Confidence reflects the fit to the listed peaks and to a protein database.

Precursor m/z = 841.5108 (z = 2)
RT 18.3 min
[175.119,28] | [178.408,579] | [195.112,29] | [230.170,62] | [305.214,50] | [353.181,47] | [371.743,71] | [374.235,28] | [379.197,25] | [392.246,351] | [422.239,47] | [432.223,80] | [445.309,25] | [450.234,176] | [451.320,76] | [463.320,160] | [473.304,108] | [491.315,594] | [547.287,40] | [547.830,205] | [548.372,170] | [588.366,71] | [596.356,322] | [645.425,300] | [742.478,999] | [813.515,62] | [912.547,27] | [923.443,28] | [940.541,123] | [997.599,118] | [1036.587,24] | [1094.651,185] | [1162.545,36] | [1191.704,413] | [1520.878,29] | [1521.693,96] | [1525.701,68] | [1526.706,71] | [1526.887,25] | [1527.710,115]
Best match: [TMTpro]-VSPPPASPPPK[TMTpro]
Confidence in the match: 0.75
Neutral mass: 1681.007 Da
Ions assigned:
[175.119,28] (?) | [178.408,579] (?) | [195.112,29] (int. PP) | [230.170,62] (?) | [305.214,50] (intact tag) | [353.181,47] (int. PPAS) | [371.743,71] (?) | [374.235,28] (?) | [379.197,25] (int. SPPP) | [392.246,351] (?) | [422.239,47] (?) | [432.223,80] (?) | [445.309,25] (?) | [450.234,176] (int. PPPAS) | [451.320,76] (y1) | [463.320,160] (a2) | [473.304,108] (b2-H2O) | [491.315,594] (b2) | [547.287,40] (int. PPPASP) | [547.830,205] (y8 2+) | [548.372,170] (y2) | [588.366,71] (b3) | [596.356,322] (y9 2+) | [645.425,300] (y3) | [742.478,999] (y4) | [813.515,62] (?) | [912.547,27] (a7) | [923.443,28] (?) | [940.541,123] (b7) | [997.599,118] (y7) | [1036.587,24] (?) | [1094.651,185] (y8) | [1162.545,36] (?) | [1191.704,413] (y9) | [1520.878,29] (?) | [1521.693,96] (?) | [1525.701,68] (?) | [1526.706,71] (?) | [1526.887,25] (?) | [1527.710,115] (?)

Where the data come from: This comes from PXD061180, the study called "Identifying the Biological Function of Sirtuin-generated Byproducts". Species: Homo sapiens. Experimental condition: strain: HCT116; material: cell lysate; extract: soluble fraction after 48-58 °C heat gradient; multiplexed treatments: water control, O-acetyl-ADP-ribose, ADP-ribose, nicotinamide, NAD, AMP (1 mM each). Proteins were subjected to digestion with trypsin. MS2 spectra: HCD, acquired on Orbitrap Fusion Lumos.